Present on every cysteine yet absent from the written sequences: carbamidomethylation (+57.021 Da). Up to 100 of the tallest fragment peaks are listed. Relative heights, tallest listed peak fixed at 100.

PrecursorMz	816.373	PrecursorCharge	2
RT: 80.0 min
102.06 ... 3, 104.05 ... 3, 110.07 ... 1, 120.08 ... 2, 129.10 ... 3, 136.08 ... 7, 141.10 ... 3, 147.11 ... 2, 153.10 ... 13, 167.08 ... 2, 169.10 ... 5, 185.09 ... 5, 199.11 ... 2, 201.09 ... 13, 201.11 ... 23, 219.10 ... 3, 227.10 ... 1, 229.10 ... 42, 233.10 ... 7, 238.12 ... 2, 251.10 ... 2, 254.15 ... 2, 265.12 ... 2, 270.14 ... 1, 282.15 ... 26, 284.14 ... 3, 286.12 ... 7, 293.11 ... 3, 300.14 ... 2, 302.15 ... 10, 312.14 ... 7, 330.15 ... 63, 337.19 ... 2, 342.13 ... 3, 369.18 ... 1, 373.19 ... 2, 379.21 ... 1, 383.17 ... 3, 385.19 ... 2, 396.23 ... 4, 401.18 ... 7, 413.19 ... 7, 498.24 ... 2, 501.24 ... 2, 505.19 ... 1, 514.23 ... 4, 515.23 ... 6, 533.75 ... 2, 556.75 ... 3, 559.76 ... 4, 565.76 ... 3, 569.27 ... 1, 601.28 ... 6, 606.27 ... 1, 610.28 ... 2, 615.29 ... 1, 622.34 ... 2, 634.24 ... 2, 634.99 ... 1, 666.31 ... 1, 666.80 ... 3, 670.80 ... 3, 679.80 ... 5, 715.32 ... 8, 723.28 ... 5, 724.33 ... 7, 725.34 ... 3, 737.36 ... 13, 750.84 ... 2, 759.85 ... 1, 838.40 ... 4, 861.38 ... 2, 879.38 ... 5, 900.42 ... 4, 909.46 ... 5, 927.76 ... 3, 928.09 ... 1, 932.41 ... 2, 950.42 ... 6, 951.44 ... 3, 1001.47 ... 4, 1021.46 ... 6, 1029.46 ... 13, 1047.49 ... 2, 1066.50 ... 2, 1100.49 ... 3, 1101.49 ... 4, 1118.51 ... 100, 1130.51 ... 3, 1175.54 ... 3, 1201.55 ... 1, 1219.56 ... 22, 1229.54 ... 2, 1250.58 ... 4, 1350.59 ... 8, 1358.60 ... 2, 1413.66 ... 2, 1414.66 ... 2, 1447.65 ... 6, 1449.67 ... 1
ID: [Acetyl]-AAPMTPAARPEDYEA (confidence 99%)
PTMs: acetylation on the N-terminus | Formula: C70H106N18O25S | Bonds covered: 11 of 14 | Source protein: 1,4-alpha-glucan-branching enzyme (GBE1, Q04446) | Residues: 2-16 | Protein's organism: Homo sapiens | Observed mass: 1630.731 Da | Order not shown by the fragments: P10-D12, E14-A15
Marked peaks:
219.10 → y2
723.28 → y6
879.38 → y7
950.42 → y8
1021.46 → y9
1118.51 → y10
559.76 → y10(2+)
1219.56 → y11
610.28 → y11(2+)
1350.59 → y12
1447.65 → y13
724.33 → y13(2+)
759.85 → y14(2+)
185.09 → b2
282.15 → b3
413.19 → b4
514.23 → b5
909.46 → b9
1250.58 → b12
201.09 → y2-H2O
861.38 → y7-H2O
932.41 → y8-H2O
1100.49 → y10-H2O
1101.49 → y10-NH3
1201.55 → y11-H2O
601.28 → y11-H2O(2+)
666.80 → y12-H2O(2+)
715.32 → y13-H2O(2+)
750.84 → y14-H2O(2+)
167.08 → b2-H2O
254.15 → a3
385.19 → a4
141.10 → int. AP-CO
169.10 → int. AP
199.11 → int. TP
201.11 → int. PM-CO
227.10 → int. PE
229.10 → int. PM
233.10 → int. MT
265.12 → int. YE-CO
270.14 → int. TPA
293.11 → int. YE
300.14 → int. APM
312.14 → int. PMT-H2O
330.15 → int. PMT
342.13 → int. PED
396.23 → int. PAAR
401.18 → int. APMT
498.24 → int. PMTPA
505.19 → int. PEDY
569.27 → int. PMTPAA
634.24 → int. PEDYE
102.06 → immonium E
104.05 → immonium M
136.08 → immonium Y

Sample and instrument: The sample was sourced from Homo sapiens. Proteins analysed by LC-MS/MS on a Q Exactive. Experimental condition: method: Q Exactive, LC-MS/MS. The data were collected using HCD fragmentation.